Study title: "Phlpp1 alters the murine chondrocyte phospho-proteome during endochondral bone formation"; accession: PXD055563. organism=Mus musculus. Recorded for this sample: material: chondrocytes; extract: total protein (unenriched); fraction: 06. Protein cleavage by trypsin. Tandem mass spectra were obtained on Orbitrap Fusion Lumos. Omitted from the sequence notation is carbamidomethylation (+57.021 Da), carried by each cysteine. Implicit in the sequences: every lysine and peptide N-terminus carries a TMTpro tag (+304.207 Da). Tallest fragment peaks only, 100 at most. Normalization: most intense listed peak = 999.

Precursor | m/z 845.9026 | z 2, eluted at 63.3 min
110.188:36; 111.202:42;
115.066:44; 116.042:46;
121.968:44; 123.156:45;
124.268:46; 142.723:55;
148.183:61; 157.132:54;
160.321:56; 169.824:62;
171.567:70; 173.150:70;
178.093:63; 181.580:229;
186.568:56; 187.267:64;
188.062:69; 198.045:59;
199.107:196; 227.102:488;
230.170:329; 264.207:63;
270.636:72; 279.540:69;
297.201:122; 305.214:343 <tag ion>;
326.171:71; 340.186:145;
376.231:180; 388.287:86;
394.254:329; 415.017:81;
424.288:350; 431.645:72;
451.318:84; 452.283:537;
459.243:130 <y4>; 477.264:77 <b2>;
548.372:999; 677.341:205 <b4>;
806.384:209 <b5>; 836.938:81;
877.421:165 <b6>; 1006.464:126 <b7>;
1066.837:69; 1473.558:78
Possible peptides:
* GDEAEAEPEPELT - very likely
Theoretical neutral mass: 1689.7906 Da
Error: +0.0 ppm
Explained intensity: 18%
Bonds covered: 6 of 12
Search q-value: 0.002
Neutral mass: 1689.791 Da
Stretches of unproven order: G1-D2, E3-A4, P8-E9, P10-T13